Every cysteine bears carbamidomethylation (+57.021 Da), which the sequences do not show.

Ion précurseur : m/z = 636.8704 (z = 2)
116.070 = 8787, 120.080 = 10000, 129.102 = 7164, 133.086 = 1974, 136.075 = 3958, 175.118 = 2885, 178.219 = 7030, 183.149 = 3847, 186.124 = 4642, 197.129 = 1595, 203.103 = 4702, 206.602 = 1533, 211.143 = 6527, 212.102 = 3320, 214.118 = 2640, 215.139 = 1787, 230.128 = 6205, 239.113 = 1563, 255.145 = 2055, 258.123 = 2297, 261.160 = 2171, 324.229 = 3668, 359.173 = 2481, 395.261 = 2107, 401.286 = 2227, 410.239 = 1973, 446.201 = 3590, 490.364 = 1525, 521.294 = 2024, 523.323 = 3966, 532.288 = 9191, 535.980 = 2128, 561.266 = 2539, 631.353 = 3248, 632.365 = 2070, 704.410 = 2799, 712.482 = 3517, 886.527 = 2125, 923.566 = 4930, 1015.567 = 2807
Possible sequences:
- FLKPIIPNFSP | firm
Modifications: none
Molecular formula: C64H97N13O14
Explained intensity: 32%
Backbone bonds with an ion: 5 of 10
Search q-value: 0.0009
Protein: Protocadherin beta-16 (PCDHB16, Q9NRJ7)
Precursor neutral mass: 1271.726 Da
Order taken from the database: F1-L2, K3-I6, P7-N8
Fragment assignments: 116.07 is y1, 120.08 is immonium F, 203.10 is y2, 261.16 is b2, 324.23 is internal-PII, 359.17 is internal-PNF, 446.20 is y4-H2O, 561.27 is y5, 712.48 is b6, 923.57 is b8

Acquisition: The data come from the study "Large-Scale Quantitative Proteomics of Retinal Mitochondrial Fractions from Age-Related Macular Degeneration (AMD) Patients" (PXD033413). The sample analysed here came from Homo sapiens. Experimental condition: material: retinal pigment epithelium, organelle-enriched fraction; clinical group: early AMD (Minnesota Grading System stage 2). The proteins had been digested by trypsin. Instrument for these spectra: Orbitrap Fusion Lumos.